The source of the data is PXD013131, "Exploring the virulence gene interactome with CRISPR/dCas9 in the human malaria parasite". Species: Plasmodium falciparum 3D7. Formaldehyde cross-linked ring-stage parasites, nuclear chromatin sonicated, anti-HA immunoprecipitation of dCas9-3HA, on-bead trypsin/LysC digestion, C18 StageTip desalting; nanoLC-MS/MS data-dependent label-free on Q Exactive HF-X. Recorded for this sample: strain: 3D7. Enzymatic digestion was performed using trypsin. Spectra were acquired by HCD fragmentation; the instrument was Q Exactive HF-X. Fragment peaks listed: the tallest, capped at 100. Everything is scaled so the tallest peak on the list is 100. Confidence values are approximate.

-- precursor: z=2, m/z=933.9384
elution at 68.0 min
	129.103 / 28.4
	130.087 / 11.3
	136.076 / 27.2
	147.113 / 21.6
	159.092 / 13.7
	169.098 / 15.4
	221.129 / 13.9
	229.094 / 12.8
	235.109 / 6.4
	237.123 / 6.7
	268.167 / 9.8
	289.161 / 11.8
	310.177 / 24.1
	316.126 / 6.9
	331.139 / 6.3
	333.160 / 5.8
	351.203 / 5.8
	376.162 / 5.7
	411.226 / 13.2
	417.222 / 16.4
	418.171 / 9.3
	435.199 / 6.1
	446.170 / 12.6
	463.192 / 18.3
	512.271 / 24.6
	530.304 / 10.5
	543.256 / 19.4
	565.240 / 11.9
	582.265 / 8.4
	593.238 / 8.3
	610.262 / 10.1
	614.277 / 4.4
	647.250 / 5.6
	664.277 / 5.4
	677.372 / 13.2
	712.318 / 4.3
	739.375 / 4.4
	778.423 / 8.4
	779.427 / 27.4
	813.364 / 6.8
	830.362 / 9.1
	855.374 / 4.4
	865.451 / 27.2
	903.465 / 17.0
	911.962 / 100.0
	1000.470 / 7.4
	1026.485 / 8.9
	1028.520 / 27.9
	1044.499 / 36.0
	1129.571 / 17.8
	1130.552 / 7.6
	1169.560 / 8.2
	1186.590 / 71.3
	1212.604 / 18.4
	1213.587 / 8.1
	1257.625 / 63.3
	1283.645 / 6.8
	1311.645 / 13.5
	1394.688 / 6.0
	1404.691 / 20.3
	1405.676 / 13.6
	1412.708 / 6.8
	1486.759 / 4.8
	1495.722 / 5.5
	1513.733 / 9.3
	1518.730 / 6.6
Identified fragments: y2 +NR 289.161, y3 +Q 417.222, y4 +I 530.304, y5 +F 677.372, y6 +T 778.423, y7 +S 865.451, y8 +Y 1028.520, y9 +T 1129.571, y10 +G 1186.590, y11 +A 1257.625, y12 +F 1404.691, y13 +N 1518.730, b2 +FS 235.109, b4 +NN 463.192, b5 +F 610.262, y10-NH3 1169.560, b3-H2O 331.139, b4-NH3 446.170, b5-NH3 593.238, b6-NH3 664.277, a4 435.199, a5 582.265, int SNN 316.126, int NNF 376.162, imm(Y) 136.076
Possible peptides: {"FSNNFAGTYSTFIQNR": 0.99}
Modified residues: none | Elemental formula: C84H119N23O26 | Theoretical neutral mass: 1865.8697 Da | Precursor mass error: -4.0 ppm | Intensity explained: 42% | Source protein: Erythrocyte membrane-associated antigen (PF3D7_0703500, Q8IC35) | Location: 218-233 | Residues whose order the peaks leave open: F1-S2, N15-R16